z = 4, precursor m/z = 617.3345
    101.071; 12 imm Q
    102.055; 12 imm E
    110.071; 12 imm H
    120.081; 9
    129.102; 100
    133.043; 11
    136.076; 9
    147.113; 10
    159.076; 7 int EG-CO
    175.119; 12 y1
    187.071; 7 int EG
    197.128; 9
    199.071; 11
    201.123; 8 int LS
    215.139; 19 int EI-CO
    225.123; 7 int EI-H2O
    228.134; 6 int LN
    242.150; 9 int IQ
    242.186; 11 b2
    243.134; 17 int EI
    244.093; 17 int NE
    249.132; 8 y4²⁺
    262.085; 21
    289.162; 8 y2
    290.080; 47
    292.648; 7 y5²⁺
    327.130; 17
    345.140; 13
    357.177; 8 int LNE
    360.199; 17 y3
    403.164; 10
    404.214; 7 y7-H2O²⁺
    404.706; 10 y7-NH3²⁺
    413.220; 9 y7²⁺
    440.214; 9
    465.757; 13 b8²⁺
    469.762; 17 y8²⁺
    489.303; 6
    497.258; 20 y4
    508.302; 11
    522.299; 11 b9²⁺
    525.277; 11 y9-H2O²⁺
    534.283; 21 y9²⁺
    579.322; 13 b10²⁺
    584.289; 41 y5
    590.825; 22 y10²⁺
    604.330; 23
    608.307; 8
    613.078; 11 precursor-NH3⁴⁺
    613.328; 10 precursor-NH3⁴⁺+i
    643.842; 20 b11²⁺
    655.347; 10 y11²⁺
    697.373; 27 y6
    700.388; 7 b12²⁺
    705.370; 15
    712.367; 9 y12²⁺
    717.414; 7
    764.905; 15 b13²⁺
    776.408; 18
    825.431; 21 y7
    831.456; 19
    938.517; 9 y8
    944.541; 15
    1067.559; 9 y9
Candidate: LKKKMEGDLNEIEIQLSHANR
Est. probability: 98%
Molecular formula: C105H180N32O34S
Precursor mass error: +1.2 ppm
Matched intensity: 58%
From protein: Myosin-3 (MYH3, P11055)
Observed mass: 2465.309 Da
Order not fixed by the main ion series: L1-K2, K3-D8

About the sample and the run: Taxonomy: Homo sapiens. The peptides result from digestion with trypsin. How were the ions fragmented? By HCD.